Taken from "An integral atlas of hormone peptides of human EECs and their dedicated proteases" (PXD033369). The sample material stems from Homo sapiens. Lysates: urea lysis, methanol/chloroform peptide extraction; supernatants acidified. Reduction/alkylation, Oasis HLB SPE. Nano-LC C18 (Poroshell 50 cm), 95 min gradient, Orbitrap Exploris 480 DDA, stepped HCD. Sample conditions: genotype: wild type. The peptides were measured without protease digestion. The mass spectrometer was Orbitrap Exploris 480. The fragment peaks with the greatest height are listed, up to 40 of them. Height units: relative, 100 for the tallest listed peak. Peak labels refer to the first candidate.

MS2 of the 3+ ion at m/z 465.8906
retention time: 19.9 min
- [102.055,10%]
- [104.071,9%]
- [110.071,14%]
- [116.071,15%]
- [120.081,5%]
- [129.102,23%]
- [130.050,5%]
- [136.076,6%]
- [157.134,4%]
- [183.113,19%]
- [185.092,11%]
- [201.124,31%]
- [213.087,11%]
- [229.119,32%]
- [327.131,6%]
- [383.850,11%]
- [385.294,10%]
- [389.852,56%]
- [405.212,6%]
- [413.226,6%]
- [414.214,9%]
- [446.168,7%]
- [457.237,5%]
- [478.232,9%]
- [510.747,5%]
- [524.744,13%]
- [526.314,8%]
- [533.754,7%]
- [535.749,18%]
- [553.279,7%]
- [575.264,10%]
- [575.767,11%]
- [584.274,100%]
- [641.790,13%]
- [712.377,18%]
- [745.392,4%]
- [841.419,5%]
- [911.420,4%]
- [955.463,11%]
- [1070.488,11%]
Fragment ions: 413.226: y3 +RHT, 526.314: y4 +L, 712.377: y6 +GE, 841.419: y7 +E, 955.463: y8 +N, 478.232: y8(2+), 1070.488: y9 +D, 535.749: y9(2+), 584.274: y10(2+) +P, 389.852: y10(3+), 641.790: y11(2+) +D, 229.119: b2 +LD, 102.055: y1-H2O, 575.264: y10-H2O(2+), 575.767: y10-NH3(2+), 201.124: a2, 185.092: int DP-CO, 213.087: int DP, 327.131: int PDN, 110.071: imm H
Candidate: LDPDNEGELRHT
Confidence: very strong
PTMs: none
Calculated monoisotopic mass: 1394.6426 Da
Precursor error: +5.3 ppm
Share of listed intensity explained: 69%
Cleavages seen: 8 of 11
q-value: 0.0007
Species: Homo sapiens
Observed mass: 1394.650 Da
Order not shown by the fragments: G7-E8, R10-T12